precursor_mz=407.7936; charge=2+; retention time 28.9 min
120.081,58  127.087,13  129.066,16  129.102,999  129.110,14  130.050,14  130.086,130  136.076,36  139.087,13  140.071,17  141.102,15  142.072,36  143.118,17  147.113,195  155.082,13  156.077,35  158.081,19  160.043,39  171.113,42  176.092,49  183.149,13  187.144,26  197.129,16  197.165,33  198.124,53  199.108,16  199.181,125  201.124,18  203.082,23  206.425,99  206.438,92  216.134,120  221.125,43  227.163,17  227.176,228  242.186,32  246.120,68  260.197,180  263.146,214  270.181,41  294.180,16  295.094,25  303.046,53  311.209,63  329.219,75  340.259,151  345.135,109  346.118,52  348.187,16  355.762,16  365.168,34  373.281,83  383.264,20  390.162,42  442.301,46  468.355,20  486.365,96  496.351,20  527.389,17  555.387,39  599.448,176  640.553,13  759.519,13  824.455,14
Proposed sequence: SKIIIIK 99%
Theoretical neutral mass: 813.5688 Da
Precursor error: +4.7 ppm
Bond coverage: 5 of 6
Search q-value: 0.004
Specificity: one end was not made by the enzyme
Peaks accounted for:
| m/z | ion |
|---|---|
| 129.10 | y1-H2O |
| 130.09 | y1-NH3 |
| 147.11 | y1 |
| 198.12 | b2-H2O |
| 199.11 | b2-NH3 |
| 216.13 | b2 |
| 242.19 | y2-H2O |
| 260.20 | y2 |
| 311.21 | b3-H2O |
| 329.22 | b3 |
| 340.26 | III internal |
| 355.76 | y6-NH3++ |
| 373.28 | y3 |
| 442.30 | b4 |
| 468.36 | y4-H2O |
| 486.37 | y4 |
| 527.39 | a5 |
| 555.39 | b5 |
| 599.45 | y5 |

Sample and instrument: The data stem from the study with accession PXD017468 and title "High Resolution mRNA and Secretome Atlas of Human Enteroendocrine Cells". The sample was taken from Homo sapiens. Experimental condition: material: organoid conditioned medium; treatment: forskolin; dose: 10 µM; time: 24 h secretion after 5 days differentiation; extract: 10 kDa filtrate, endogenous peptides. Enzymatic digestion was performed using trypsin. Acquisition: HCD on Q Exactive HF.